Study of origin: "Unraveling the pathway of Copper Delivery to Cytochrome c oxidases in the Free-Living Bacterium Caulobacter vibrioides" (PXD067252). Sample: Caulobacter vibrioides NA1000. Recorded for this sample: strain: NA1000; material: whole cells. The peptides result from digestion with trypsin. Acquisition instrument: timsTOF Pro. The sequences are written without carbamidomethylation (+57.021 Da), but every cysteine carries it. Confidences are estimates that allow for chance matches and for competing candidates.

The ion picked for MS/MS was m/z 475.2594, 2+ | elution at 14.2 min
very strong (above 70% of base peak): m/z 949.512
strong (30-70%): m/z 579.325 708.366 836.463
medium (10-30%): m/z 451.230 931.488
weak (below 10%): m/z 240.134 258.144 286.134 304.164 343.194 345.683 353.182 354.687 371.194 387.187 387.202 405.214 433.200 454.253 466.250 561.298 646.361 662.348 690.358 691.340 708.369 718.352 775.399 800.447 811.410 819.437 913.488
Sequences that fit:
#1 (ac)-AKEKFER	0.99
Modified residues: acetylation on the N-terminus
Precursor mass error: +1.4 ppm
Explained intensity: 74%
Taxon: Caulobacter vibrioides
Neutral mass: 948.504 Da
Marked peaks:
  304.16 y2
  451.23 y3
  579.33 y4
  708.37 y5
  354.69 y5++
  836.46 y6
  371.19 b3
  646.36 b5
  775.40 b6
  690.36 y5-H2O
  691.34 y5-NH3
  345.68 y5-H2O++
  819.44 y6-NH3
  353.18 b3-H2O
  343.19 a3
  466.25 precursor-H2O++
  949.51 precursor
  240.13 int. KE-H2O
  258.14 int. KE
  387.20 int. EKF-H2O
  405.21 int. EKF